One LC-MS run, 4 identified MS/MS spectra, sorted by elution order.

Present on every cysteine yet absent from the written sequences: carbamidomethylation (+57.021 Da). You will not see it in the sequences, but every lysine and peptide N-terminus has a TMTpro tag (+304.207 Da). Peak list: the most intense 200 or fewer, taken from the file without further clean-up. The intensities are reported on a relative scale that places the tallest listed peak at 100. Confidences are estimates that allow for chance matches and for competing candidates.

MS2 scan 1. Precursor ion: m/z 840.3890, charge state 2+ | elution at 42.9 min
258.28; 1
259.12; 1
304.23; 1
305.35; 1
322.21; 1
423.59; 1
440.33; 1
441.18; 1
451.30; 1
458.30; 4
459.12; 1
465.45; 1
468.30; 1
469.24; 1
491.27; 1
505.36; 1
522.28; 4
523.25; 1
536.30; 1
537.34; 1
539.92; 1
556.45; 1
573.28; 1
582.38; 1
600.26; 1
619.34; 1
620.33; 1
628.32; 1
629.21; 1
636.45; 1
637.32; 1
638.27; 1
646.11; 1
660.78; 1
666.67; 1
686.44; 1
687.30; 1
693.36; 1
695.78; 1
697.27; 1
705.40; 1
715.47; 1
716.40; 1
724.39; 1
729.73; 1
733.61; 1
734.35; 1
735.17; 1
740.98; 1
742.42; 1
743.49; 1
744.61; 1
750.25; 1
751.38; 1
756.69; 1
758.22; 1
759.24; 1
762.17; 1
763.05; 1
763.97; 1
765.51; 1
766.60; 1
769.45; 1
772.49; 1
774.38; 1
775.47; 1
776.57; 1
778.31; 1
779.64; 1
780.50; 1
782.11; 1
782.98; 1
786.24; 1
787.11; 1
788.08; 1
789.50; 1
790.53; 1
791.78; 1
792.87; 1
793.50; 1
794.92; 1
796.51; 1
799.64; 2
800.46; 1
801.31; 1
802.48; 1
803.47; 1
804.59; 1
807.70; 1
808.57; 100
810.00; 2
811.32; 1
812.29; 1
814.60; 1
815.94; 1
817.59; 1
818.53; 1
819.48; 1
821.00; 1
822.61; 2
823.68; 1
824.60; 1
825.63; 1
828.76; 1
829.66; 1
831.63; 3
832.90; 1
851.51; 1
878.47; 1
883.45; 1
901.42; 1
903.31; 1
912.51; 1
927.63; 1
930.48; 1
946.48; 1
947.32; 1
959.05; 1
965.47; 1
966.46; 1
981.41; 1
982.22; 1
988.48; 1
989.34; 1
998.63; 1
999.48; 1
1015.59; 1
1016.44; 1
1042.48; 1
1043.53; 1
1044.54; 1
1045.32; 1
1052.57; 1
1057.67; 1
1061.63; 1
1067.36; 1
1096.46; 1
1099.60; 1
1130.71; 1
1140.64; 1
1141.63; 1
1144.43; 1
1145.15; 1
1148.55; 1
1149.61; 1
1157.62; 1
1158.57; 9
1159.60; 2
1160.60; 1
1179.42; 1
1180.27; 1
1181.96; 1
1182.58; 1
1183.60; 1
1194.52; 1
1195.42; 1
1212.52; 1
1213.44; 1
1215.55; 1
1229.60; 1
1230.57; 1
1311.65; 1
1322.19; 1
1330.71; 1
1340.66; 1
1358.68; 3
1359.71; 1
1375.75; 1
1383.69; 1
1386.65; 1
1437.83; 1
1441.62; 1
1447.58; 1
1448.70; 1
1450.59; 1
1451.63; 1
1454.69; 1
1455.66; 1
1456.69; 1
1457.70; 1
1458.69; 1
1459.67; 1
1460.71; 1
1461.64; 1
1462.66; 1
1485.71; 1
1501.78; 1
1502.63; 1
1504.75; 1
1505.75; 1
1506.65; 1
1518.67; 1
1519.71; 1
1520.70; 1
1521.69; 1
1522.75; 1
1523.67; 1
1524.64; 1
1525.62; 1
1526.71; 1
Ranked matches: {"YCSSQIDAEM(+15.99)R": 0.90}
Precursor mass error: +1.1 ppm
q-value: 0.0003
Fragment assignments: [(522.28, "y4"), (523.25, "y4 isotope"), (831.63, "parent-H2O++"), (1158.57, "b7"), (1159.60, "b7 isotope"), (1358.68, "b9"), (1359.71, "b9 isotope")]

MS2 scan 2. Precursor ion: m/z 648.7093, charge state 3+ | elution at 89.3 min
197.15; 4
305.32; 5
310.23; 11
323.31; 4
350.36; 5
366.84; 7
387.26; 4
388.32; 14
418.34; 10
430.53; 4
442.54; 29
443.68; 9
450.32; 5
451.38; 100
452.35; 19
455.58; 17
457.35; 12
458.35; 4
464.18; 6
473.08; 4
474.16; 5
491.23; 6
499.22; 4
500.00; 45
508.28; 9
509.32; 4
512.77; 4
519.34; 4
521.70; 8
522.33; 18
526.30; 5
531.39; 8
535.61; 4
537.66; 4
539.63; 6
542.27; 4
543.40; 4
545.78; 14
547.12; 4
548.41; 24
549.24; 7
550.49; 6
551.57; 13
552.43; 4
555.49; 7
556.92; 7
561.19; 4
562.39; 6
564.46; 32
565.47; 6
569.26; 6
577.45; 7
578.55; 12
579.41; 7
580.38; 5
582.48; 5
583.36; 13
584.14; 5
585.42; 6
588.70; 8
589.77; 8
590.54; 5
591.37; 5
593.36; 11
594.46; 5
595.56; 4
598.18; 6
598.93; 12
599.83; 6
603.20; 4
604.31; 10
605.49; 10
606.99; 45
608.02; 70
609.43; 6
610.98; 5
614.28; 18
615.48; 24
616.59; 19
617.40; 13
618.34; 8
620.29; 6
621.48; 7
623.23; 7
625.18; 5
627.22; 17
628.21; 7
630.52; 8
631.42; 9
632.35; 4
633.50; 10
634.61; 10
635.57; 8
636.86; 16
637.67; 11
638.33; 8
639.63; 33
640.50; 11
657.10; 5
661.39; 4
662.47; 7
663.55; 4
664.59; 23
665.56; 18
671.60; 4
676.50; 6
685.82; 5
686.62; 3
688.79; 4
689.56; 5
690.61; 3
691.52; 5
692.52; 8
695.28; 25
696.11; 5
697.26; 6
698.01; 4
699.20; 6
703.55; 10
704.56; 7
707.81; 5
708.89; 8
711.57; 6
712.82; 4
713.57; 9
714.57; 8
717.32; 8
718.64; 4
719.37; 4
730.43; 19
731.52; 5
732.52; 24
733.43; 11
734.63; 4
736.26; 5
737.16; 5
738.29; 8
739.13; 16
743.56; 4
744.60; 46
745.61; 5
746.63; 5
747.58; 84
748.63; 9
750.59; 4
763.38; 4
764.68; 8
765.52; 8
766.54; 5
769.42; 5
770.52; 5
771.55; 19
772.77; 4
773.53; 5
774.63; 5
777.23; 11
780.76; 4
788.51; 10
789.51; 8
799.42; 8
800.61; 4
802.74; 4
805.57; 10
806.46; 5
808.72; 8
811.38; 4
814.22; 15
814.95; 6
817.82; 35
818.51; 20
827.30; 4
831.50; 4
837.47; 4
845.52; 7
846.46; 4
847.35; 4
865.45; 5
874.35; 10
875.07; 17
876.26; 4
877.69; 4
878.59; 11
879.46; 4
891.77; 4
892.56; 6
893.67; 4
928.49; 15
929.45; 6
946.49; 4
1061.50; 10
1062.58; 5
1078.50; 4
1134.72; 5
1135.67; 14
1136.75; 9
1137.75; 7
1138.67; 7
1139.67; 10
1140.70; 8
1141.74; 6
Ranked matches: {"ILNSFSVM(+15.99)PSPK": 0.90}
Precursor mass error: +0.7 ppm
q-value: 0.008
Fragment assignments: [(418.34, "b1"), (451.38, "y1"), (452.35, "y1 isotope"), (548.41, "y2"), (549.24, "y2 isotope"), (606.99, "y8++ or b8++"), (732.52, "y4 or b4"), (747.58, "b11++")]

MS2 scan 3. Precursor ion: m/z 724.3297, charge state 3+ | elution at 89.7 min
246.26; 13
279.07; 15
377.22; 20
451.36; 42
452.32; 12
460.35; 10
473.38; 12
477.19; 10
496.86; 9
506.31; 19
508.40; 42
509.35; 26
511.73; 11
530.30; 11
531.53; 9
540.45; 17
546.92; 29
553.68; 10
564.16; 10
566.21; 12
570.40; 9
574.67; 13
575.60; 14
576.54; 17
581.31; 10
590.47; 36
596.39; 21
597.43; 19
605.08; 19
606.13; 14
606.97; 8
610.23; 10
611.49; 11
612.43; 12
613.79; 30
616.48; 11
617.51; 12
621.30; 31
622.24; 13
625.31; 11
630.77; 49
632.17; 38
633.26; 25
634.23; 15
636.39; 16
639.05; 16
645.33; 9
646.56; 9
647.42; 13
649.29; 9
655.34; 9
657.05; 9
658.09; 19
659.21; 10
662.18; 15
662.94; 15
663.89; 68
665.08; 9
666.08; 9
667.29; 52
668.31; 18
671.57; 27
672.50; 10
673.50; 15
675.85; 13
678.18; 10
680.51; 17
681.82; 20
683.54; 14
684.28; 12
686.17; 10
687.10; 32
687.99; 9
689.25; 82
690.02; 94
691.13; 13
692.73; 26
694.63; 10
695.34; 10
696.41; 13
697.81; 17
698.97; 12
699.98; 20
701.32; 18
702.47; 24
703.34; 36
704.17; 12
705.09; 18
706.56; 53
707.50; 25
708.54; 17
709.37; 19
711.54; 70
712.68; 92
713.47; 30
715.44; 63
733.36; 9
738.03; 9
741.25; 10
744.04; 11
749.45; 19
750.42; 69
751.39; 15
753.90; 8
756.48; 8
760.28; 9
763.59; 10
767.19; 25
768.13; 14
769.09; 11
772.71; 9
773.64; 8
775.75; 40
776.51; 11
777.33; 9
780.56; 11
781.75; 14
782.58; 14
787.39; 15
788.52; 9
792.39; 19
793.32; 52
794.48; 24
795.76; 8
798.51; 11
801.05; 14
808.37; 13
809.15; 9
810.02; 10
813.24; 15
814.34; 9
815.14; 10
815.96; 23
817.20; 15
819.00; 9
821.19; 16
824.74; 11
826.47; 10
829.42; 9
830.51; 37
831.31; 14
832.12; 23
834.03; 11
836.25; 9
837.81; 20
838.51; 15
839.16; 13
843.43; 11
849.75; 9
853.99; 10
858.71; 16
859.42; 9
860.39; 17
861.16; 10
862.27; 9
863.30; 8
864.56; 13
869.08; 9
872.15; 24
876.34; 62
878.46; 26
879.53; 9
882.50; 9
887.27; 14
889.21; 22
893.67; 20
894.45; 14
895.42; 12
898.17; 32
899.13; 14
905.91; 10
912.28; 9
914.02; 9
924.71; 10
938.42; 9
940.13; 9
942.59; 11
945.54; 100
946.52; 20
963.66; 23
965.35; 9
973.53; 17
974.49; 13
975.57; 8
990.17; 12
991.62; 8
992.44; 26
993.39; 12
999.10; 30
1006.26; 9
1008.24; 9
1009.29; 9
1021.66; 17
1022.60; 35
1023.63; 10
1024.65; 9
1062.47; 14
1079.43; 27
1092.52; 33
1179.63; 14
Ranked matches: {"GFSAYDFSNQEDEMAR": 0.99}
Precursor mass error: +3.4 ppm
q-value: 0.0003
Fragment assignments: [(246.26, "y2"), (377.22, "y3"), (496.86, "y8++"), (506.31, "y4"), (540.45, "y9++"), (590.47, "b8++"), (596.39, "b3"), (613.79, "y10++"), (621.30, "y5"), (622.24, "y5 isotope"), (667.29, "b4"), (668.31, "b4 isotope"), (711.54, "b10++"), (750.42, "y6"), (751.39, "y6 isotope"), (775.75, "b11++"), (830.51, "b5"), (878.46, "y7"), (879.53, "y7 isotope"), (898.17, "b13++"), (945.54, "b6"), (946.52, "b6 isotope"), (963.66, "b14++"), (992.44, "y8"), (993.39, "y8 isotope"), (999.10, "b15++"), (1079.43, "y9"), (1092.52, "b7"), (1179.63, "b8")]

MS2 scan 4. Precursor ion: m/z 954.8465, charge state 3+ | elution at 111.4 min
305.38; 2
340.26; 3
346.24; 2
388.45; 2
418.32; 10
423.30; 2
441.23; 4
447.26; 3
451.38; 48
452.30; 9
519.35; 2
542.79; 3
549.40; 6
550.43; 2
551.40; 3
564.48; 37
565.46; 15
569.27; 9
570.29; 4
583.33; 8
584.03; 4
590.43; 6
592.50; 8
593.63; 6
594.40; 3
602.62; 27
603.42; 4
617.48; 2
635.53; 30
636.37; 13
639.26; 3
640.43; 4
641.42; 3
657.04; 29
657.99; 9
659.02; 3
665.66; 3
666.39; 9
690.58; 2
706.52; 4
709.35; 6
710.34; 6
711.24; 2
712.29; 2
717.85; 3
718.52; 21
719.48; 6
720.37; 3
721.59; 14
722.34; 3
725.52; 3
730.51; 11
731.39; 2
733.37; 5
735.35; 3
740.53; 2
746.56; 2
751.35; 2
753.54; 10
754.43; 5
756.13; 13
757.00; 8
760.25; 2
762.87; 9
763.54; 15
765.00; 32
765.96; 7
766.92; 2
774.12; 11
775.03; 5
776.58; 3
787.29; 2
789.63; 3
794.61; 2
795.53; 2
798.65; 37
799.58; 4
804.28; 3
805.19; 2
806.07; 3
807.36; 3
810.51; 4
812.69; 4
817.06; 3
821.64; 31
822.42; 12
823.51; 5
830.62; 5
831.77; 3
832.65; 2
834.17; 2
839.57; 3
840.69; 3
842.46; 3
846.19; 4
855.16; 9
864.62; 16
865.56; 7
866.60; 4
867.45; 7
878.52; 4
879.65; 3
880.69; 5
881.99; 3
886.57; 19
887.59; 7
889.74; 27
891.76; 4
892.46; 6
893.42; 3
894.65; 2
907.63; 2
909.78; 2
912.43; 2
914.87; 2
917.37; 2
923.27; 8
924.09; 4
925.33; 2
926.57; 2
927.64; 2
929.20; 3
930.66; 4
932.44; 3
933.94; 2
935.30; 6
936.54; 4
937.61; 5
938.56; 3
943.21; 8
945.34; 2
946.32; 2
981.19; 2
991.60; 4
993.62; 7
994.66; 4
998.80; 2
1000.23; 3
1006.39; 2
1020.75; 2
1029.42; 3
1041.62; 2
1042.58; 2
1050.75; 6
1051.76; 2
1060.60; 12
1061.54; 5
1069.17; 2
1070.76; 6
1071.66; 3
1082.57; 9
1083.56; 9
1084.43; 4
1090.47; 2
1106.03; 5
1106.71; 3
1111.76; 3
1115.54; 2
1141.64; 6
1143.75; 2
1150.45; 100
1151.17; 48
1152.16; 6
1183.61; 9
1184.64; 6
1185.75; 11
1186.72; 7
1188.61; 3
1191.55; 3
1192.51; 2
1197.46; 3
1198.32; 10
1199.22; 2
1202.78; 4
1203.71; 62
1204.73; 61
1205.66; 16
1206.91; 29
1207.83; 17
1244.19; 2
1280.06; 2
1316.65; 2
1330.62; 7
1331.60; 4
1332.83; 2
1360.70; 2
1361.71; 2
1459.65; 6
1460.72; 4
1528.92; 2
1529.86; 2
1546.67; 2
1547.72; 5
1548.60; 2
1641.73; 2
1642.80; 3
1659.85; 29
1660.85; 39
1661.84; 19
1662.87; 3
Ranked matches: {"LMCTGSQTFESLPLETQALK": 0.99}
Precursor mass error: +0.4 ppm
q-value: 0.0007
Fragment assignments: [(418.32, "b1"), (451.38, "y1"), (452.30, "y1 isotope"), (549.40, "b2"), (550.43, "b2 isotope"), (564.48, "y2"), (565.46, "y2 isotope"), (592.50, "b8++"), (602.62, "y8++"), (635.53, "y3"), (636.37, "y3 isotope"), (709.35, "b3"), (721.59, "b10-H2O++"), (730.51, "b10++"), (763.54, "y4"), (765.00, "b11-H2O++"), (774.12, "b11++"), (810.51, "b4"), (821.64, "b12-H2O++"), (864.62, "y5"), (865.56, "y5 isotope"), (867.45, "b5"), (993.62, "y6"), (994.66, "y6 isotope"), (1082.57, "b7"), (1106.71, "y7"), (1150.45, "b18++"), (1183.61, "b8"), (1184.64, "b8 isotope"), (1185.75, "y8-H2O"), (1203.71, "y8"), (1206.91, "b19++"), (1330.62, "b9"), (1331.60, "b9 isotope"), (1459.65, "b10"), (1460.72, "b10 isotope"), (1659.85, "b12")]

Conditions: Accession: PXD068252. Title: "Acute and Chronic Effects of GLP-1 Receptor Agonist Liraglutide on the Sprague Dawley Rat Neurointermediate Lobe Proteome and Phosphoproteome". Organism: Rattus norvegicus. For digestion, trypsin was used. Note that the data were acquired on Orbitrap Fusion Lumos with CID fragmentation. Expect fragment mass errors of up to 0.5 m/z.